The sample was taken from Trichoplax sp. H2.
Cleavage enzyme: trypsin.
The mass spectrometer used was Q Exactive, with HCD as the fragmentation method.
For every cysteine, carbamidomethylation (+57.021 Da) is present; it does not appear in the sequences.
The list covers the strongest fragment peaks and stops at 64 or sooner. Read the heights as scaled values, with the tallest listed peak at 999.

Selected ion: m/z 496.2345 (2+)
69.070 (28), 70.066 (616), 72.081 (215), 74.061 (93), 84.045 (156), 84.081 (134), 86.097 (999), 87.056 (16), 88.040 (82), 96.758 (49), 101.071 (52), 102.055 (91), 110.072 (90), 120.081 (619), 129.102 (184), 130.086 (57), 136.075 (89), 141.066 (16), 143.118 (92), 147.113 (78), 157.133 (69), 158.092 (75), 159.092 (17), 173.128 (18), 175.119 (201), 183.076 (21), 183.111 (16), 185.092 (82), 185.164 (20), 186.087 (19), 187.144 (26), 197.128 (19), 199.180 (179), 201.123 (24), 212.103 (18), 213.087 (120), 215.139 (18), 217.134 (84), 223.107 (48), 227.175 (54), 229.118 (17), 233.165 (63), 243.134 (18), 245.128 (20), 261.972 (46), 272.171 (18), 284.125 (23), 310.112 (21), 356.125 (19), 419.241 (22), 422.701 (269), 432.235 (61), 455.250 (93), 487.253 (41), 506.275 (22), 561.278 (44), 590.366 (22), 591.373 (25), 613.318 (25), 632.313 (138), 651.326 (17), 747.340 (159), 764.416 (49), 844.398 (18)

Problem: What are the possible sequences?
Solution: FPDAEWAR
Match confidence: very strong
Competing matches: none

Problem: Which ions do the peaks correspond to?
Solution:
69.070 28 none
70.066 616 imm P
72.081 215 none
74.061 93 none
84.045 156 imm E-18
84.081 134 none
86.097 999 none
87.056 16 none
88.040 82 imm D
96.758 49 none
101.071 52 none
102.055 91 imm E
110.072 90 none
120.081 619 imm F
129.102 184 none
130.086 57 none
136.075 89 none
141.066 16 none
143.118 92 none
147.113 78 none
157.133 69 none
158.092 75 y1-17
159.092 17 imm W
173.128 18 none
175.119 201 y1
183.076 21 none
183.111 16 none
185.092 82 none
185.164 20 none
186.087 19 none
187.144 26 none
197.128 19 none
199.180 179 none
201.123 24 none
212.103 18 none
213.087 120 none
215.139 18 none
217.134 84 a2
223.107 48 none
227.175 54 none
229.118 17 none
233.165 63 none
243.134 18 none
245.128 20 b2
261.972 46 none
272.171 18 none
284.125 23 int(PDA)
310.112 21 none
356.125 19 none
419.241 22 none
422.701 269 y7^2
432.235 61 y3
455.250 93 none
487.253 41 none
506.275 22 none
561.278 44 y4
590.366 22 none
591.373 25 none
613.318 25 none
632.313 138 y5
651.326 17 none
747.340 159 y6
764.416 49 none
844.398 18 y7

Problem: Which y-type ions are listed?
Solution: y1, y3, y4, y5, y6 and y7.

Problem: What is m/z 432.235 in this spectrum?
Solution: The peak at m/z 432.235 is y3: the last 3 residues (WAR), charge 1+.

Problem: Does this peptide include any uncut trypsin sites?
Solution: The peptide contains none.

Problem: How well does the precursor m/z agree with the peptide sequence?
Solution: Using the theoretical m/z of 496.2352, one obtains an error of -1.5 ppm.